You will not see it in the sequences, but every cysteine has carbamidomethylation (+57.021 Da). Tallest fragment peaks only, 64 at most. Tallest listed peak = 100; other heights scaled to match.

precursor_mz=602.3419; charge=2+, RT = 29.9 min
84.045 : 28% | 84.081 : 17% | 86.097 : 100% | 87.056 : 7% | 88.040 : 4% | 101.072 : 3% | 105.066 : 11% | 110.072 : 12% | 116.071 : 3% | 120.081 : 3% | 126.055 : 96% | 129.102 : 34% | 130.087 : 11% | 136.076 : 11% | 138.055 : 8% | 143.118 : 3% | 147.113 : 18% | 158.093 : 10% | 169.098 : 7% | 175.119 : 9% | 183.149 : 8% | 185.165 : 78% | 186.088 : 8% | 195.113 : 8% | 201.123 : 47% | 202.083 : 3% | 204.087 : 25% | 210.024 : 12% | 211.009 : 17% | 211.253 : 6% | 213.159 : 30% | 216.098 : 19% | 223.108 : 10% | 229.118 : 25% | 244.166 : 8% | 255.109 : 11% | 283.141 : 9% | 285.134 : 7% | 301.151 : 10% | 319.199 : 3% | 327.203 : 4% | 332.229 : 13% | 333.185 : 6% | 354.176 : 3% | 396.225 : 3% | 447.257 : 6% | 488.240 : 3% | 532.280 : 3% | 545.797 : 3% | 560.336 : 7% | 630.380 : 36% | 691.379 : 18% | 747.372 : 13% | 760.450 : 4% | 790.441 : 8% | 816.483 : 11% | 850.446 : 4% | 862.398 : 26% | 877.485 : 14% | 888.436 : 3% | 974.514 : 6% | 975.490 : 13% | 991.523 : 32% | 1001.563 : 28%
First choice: LVNSVMLDGKK
Confidence in the match: firm
PTMs: none
Formula: C52H94N14O16S
Calculated mass: 1202.6693 Da
Precursor error: -0.0 ppm
Matched intensity: 43%
Bond coverage: 9 of 10
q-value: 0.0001
Measured neutral mass: 1202.669 Da
Order not fixed by the main ion series: G9-K10
Interpreted peaks: 86.097 imm(L/I) | 185.165 a2 | 129.102 y1-18 | 991.523 y9 | 213.159 b2 | 691.379 y6 | 147.113 y1 | 84.081 imm(K-17) | 877.485 y8 | 332.229 y3 | 130.087 y1-17 | 301.151 VNS internal | 283.141 VNS-18 internal | 790.441 y7 | 87.056 imm(N) | 560.336 y5 | 447.257 y4 | 974.514 y9-17 | 327.203 b3 | 88.040 imm(D) | 396.225 b4-18 | 545.797 y10(2+)

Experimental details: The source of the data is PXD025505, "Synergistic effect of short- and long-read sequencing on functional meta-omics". Enzymatic digestion was performed using trypsin. The mass spectrometer was Q Exactive HF.